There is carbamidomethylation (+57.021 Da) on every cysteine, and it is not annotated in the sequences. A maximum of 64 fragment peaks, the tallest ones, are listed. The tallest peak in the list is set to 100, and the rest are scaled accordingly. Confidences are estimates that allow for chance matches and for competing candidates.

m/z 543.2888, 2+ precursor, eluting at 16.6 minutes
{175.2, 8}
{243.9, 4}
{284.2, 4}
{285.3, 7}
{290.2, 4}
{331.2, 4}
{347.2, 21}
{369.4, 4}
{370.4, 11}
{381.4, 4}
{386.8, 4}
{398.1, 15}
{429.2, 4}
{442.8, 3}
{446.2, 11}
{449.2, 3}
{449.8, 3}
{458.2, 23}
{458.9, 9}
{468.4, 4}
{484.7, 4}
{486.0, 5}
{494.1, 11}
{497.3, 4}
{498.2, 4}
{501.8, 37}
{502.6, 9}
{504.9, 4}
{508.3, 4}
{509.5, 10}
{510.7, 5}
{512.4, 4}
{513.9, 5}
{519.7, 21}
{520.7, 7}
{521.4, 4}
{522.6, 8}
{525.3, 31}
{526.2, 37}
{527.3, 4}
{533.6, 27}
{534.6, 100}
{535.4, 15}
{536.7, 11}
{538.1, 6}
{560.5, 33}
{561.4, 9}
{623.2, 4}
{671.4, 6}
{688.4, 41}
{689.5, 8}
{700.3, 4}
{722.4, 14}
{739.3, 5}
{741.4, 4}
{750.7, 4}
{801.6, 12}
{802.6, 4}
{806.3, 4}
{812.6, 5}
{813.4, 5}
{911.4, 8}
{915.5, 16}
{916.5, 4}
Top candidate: VANLQNVGDR
P(correct): 99%
Molecular formula: C44H76N16O16
Calculated monoisotopic mass: 1084.5625 Da
Share of listed intensity explained: 56%
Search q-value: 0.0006
Neutral mass: 1084.563 Da
Termini: one end was not made by the enzyme
Peak labels: 175.2 y1, 290.2 y2, 347.2 y3, 398.1 b4, 429.2 y4-NH3, 446.2 y4, 458.2 y8++, 494.1 y9++, 508.3 b5-H2O, 526.2 b5, 527.3 b5 iso1, 534.6 prec-H2O++, 560.5 y5, 561.4 y5 iso1, 671.4 y6-NH3, 688.4 y6, 689.5 y6 iso1, 722.4 b7-NH3, 739.3 b7, 801.6 y7, 802.6 y7 iso1, 911.4 b9, 915.5 y8, 916.5 y8 iso1

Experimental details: Conditions of this sample: organism: Glycine max (soybean). Digestion enzyme: trypsin. The instrument used was LTQ Orbitrap. Fragment m/z values are accurate only to about 0.5.